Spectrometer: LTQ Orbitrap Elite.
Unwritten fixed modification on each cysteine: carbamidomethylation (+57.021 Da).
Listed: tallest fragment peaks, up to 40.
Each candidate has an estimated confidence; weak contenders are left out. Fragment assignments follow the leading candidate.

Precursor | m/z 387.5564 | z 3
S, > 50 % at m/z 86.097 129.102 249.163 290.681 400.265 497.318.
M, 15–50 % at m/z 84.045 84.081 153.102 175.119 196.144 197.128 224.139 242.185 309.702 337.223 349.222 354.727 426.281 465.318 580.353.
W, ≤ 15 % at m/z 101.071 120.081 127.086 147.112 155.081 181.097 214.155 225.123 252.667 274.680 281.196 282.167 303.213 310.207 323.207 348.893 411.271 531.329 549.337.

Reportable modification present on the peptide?
Yes, the following: phosphorylation on T5.

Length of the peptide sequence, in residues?
Residue count: 9.

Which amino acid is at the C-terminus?
R, arginine.

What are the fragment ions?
{"immonium Q-NH3": 84.05, "immonium K-NH3": 84.08, "immonium L/I": 86.10, "a1": 101.07, "y1": 175.12, "a2": 214.16, "b2-H2O": 224.14, "b2-NH3": 225.12, "internal-IK": 242.19, "y4²⁺": 249.16, "y5-H3PO4²⁺": 290.68, "y2": 303.21, "internal-PPK": 323.21, "b3-H2O": 337.22, "y6-H3PO4²⁺": 354.73, "y3": 400.27, "y7-H3PO4²⁺": 411.27, "b4-H2O": 465.32, "y4": 497.32, "y5-H3PO4": 580.35}

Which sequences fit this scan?
- QLIKT[Phospho]PPKR | 0.99

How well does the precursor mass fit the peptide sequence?
The mass error is -0.4 ppm, as the calculated m/z is 387.5566.

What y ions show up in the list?
y1, y2, y3 and y4.